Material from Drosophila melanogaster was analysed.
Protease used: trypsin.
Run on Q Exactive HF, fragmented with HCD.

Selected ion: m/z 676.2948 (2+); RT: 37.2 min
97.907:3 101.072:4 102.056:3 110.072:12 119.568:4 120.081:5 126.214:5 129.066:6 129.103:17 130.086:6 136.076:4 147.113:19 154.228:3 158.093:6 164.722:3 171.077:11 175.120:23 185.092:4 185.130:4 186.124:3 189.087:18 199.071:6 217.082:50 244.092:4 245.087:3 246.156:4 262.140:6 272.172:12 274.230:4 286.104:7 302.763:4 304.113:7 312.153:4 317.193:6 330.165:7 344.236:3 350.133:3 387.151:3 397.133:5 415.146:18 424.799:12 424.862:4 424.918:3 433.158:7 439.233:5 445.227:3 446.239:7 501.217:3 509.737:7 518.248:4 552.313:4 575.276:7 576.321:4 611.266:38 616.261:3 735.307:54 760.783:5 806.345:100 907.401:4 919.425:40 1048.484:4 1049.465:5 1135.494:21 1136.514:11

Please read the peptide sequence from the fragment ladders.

With a charge of 2+, the precursor at m/z 676.2948 amounts to 1350.575 Da as a neutral molecule.

y series from the C-terminal end, starting value H2O + H+ (19.018):
y1 175.120: +156.102 = R
y2 246.156: +71.036 = A
y3 317.193: +71.037 = A
y4 446.239: +129.046 = E
y5 575.276: +129.037 = E
y6 735.307: +160.031 = C(+57.02)
y7 806.345: +71.038 = A
y8 919.425: +113.080 = L/I
y9 1048.484: +129.059 = E
MH+ - last y ion: 303.10 = residues left unassigned

b ladder, read from the N-terminal end, beginning with a proton (1.007):
b2 217.082: +216.075 = a gap consistent with D + T, or E + S
b3 304.113: +87.031 = S
b4 433.158: +129.045 = E

Together the steps give [216.075 Da]SELAC(+57.02)EEAAR, with each open stretch written as its mass. L is written for L/I.

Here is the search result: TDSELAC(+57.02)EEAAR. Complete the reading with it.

216.075 Da is TD, whose residues add up to 216.075.
Whole peptide: calculated 1350.572 Da, measured 1350.575.

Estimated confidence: 0.99
Identified fragments: y1 at 175.120, y2 at 246.156, y3 at 317.193, y4 at 446.239, y5 at 575.276, y6 at 735.307, y7 at 806.345, y8 at 919.425, y9 at 1048.484, y10 at 1135.494, b2 at 217.082, b3 at 304.113, b4 at 433.158, y1-NH3 at 158.093, b2-H2O at 199.071, b3-H2O at 286.104, b4-H2O at 415.146, a2 at 189.087, internal LA at 185.130, internal SEL-H2O at 312.153, internal SEL at 330.165, Imm-E at 102.056